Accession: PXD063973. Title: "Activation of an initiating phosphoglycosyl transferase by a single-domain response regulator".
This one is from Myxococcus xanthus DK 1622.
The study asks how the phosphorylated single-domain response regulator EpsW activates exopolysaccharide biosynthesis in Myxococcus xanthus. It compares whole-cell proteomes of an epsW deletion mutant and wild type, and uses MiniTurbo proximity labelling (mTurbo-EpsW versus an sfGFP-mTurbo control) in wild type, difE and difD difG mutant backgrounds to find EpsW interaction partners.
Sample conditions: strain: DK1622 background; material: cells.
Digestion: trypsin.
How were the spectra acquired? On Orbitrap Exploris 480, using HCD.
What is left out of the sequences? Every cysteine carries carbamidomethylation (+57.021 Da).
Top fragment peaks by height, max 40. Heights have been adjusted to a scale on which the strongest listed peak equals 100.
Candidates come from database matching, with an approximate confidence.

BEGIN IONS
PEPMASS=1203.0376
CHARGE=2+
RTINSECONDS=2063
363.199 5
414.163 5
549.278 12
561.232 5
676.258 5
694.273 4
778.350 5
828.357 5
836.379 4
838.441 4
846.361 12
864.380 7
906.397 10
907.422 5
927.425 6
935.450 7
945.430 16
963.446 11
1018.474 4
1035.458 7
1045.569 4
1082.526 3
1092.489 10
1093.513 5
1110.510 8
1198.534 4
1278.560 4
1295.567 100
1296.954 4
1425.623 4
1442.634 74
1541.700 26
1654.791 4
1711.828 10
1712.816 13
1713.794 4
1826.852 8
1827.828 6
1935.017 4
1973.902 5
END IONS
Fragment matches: 363.199 = y(3) +STR | 549.278 = y(4) +W | 778.350 = y(6) +ND | 906.397 = y(7) +Q | 1035.458 = y(8) +E | 1198.534 = y(9) +Y | 1295.567 = y(10) +P | 1442.634 = y(11) +F | 1541.700 = y(12) +V | 1654.791 = y(13) +L | 1711.828 = y(14) +G | 1826.852 = y(15) +D | 1973.902 = y(16) +F | 694.273 = b(7) | 864.380 = b(9) +GL | 963.446 = b(10) +V | 1110.510 = b(11) +F | 1278.560 = y(10)-NH3 | 1425.623 = y(11)-NH3 | 414.163 = b(5)-H2O | 561.232 = b(6)-H2O | 676.258 = b(7)-H2O | 846.361 = b(9)-H2O | 945.430 = b(10)-H2O | 1092.489 = b(11)-H2O | 836.379 = a(9) | 935.450 = a(10)
Best hit: GTGSEFDGLVFPYEQNDWSTR (confidence 0.99)
Modified residues: none | Formula: C107H149N27O37 | Monoisotopic mass: 2404.0608 Da | Precursor mass error: -0.1 ppm | Matched intensity: 85% | From protein: Uncharacterized protein (MXAN_6184, Q1CZ58) | Residues: 104-124 | Protein's organism: Myxococcus xanthus | Observed mass: 2404.061 Da | Residues whose order the peaks leave open: G1-E5, N16-D17, S19-R21